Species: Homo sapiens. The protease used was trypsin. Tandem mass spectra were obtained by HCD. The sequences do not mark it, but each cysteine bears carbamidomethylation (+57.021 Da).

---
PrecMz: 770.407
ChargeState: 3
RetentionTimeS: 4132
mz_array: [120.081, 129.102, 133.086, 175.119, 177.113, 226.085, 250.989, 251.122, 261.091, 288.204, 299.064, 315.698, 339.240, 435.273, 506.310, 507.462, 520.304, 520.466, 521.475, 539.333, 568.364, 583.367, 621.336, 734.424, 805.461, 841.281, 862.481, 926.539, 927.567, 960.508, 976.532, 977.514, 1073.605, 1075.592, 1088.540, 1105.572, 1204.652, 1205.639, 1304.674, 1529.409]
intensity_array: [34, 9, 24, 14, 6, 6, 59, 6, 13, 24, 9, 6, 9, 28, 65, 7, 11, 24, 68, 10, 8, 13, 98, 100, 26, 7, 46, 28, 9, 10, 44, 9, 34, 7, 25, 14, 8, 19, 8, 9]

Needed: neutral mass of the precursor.
A neutral mass of 2308.199 Da follows from (m/z − 1.00728) × 3.

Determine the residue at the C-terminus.
Arginine, symbol R.

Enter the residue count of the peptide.
Peptide length = 20 residues.

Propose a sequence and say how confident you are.
1. KPIMIITEFMENGALDAFLR (confidence 99%)

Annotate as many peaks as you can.
120.081 immonium F, 175.119 y1, 261.091 int ME, 288.204 y2, 339.240 b3, 435.273 y3, 506.310 y4, 583.367 b5, 621.336 y5, 734.424 y6, 805.461 y7, 862.481 y8, 926.539 b8, 976.532 y9, 1073.605 b9, 1088.540 y10-NH3, 1105.572 y10, 1204.652 b10

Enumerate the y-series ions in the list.
y1, y2, y3, y4, y5, y6, y7, y8, y9 and y10.

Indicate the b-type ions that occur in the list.
b3, b5, b8, b9 and b10.

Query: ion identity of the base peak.
At m/z 734.424 the ion is y6, which denotes the last 6 residues (LDAFLR), charge 1+.

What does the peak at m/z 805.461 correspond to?
Peak at m/z 805.461, assigned y7: the last 7 residues (ALDAFLR), charge 1+.